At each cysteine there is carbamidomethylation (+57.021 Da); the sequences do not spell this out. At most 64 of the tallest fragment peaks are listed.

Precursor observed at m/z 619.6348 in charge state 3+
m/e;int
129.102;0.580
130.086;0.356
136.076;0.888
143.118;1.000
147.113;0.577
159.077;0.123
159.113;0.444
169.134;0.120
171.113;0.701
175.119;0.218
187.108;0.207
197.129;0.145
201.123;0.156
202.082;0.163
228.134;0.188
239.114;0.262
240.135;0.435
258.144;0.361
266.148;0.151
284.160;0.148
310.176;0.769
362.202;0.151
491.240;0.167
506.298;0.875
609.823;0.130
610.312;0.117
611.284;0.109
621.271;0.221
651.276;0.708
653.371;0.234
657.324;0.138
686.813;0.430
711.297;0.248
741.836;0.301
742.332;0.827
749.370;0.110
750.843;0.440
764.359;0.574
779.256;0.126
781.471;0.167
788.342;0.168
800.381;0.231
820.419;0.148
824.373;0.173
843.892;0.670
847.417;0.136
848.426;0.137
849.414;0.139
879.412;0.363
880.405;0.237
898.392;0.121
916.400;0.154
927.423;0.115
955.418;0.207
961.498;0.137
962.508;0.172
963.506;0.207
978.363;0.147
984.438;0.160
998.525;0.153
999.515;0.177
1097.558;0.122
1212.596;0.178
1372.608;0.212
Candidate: VASVQCDNSDKFPVYK
Conf.: very high
Chemical formula: C81H125N21O27S
Calculated mass: 1855.8774 Da
Share of listed intensity explained: 59%
Bond coverage: 11 of 15
Protein: Platelet glycoprotein Ib alpha chain (GP1BA, P07359)
Location: 259-274
Neutral mass: 1855.883 Da
Order taken from the database: N8-K11, P13-V14
Peak identities: {"y1": 147.113, "y2": 310.176, "y4": 506.298, "y5": 653.371, "y9": 1097.558, "y10": 1212.596, "y11": 1372.608, "y11(2+)": 686.813, "y12(2+)": 750.843, "y13(2+)": 800.381, "y14(2+)": 843.892, "y15(2+)": 879.412, "b2": 171.113, "b3": 258.144, "y1-18": 129.102, "y1-17": 130.086, "y12-18(2+)": 741.836, "b3-18": 240.135, "a2": 143.118, "int. AS": 159.077, "int. SV-28": 159.113, "int. PV-28": 169.134, "int. SV": 187.108, "int. PV": 197.129, "int. NS": 202.082, "int. VQ": 228.134, "Y immonium": 136.076}

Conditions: Species: Homo sapiens. The fragments were produced by HCD.